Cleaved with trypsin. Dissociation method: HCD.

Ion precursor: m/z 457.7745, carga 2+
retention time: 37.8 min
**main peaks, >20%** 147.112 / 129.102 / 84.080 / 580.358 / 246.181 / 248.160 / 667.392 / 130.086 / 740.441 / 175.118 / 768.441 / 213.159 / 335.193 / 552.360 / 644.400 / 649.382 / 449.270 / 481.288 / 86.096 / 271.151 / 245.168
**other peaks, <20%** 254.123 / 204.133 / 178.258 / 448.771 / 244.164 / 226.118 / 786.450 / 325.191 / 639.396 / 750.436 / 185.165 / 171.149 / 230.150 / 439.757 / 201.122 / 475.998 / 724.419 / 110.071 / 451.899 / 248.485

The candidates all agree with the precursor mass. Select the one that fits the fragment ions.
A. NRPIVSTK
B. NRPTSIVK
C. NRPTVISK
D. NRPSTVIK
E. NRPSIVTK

Option A: NRPIVSTK. In terms of matched b and y ions, the counts are 9 for A, 6 for B, 4 for C, 4 for D and 6 for E.

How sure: confident, 99%
What each peak is: 147.11 (y1); 248.16 (y2); 335.19 (y3); 644.40 (y6); 271.15 (b2); 481.29 (b4); 580.36 (b5); 667.39 (b6); 768.44 (b7); 129.10 (y1-18); 130.09 (y1-17); 230.15 (y2-18); 254.12 (b2-17); 649.38 (b6-18); 325.19 (b6-18^2); 750.44 (b7-18); 552.36 (a5); 639.40 (a6); 740.44 (a7); 448.77 (p-18^2); 449.27 (p-17^2); 185.17 (IV-28 internal); 213.16 (IV internal); 84.08 (Imm-K-17); 86.10 (Imm-L/I)